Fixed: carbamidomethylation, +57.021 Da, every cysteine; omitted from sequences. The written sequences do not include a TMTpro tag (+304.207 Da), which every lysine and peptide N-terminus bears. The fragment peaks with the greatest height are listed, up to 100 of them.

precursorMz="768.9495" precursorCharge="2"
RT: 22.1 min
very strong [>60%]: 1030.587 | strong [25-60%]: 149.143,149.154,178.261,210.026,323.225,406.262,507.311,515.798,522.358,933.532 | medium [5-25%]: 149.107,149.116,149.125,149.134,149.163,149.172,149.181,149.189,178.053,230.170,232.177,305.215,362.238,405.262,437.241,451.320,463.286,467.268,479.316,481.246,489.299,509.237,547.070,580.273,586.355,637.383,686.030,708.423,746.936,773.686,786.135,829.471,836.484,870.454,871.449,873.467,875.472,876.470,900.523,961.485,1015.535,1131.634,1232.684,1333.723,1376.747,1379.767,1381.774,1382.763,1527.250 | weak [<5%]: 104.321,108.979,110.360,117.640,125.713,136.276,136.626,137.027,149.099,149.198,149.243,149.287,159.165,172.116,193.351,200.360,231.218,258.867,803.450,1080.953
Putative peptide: TTPPQADAK, very strong, 99%
PTMs: only the fixed ones
Calculated mass: 1535.8805 Da
Precursor error: +2.6 ppm
Cleavages seen: 8 of 8
From protein: Acyl-CoA dehydrogenase family member 11 (Acad11, Q80XL6)
Species: Mus musculus
Order not fixed by the main ion series: none
Fragment ions: 305.215 -> tag ion | 406.262 -> b1 | 451.320 -> y1 | 467.268 -> y6++ | 479.316 -> a2 | 489.299 -> b2-H2O | 507.311 -> b2 | 509.237 -> internal-PPQAD | 515.798 -> y7++ | 522.358 -> y2 | 580.273 -> internal-PPQADA | 586.355 -> b3-H2O | 637.383 -> y3 | 708.423 -> y4 | 829.471 -> b5 | 836.484 -> y5 | 933.532 -> y6 | 1015.535 -> b7 | 1030.587 -> y7 | 1131.634 -> y8

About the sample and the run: The sample originates from Mus musculus. The sample: material: heart. Cleaved with trypsin. Instrument: Orbitrap Fusion Lumos (fragmentation by HCD).